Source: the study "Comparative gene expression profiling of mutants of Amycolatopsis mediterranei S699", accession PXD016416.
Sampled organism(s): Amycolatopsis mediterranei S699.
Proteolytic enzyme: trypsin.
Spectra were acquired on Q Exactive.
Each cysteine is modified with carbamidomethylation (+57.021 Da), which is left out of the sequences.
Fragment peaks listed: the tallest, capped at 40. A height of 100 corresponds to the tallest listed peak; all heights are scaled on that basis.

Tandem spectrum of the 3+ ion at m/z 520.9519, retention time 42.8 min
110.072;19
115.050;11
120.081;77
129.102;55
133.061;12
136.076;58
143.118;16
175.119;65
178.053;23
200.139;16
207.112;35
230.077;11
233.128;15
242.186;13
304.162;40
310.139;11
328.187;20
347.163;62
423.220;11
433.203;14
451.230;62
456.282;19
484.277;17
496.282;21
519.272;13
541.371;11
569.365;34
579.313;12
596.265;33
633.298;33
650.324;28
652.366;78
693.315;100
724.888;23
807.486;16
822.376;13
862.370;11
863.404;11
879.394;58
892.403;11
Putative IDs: {"LKVDLIGGDQAFER": "99%"}
Modifications: none
Molecular formula: C69H113N19O22
Mass error: +2.0 ppm
Explained intensity: 42%
Bond coverage: 9 of 13
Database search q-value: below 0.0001
Precursor neutral mass: 1559.834 Da
Stretches of unproven order: L1-K2, V3-D4, G8-D9, Q10-A11
Fragment ions: [(120.081, "Imm-F"), (175.119, "y1"), (230.077, "int. GGD"), (242.186, "b2"), (304.162, "y2"), (328.187, "int. VDL"), (451.230, "y3"), (456.282, "b4"), (541.371, "a5"), (569.365, "b5"), (633.298, "y5-NH3"), (650.324, "y5"), (822.376, "y7"), (862.370, "y8-NH3"), (879.394, "y8")]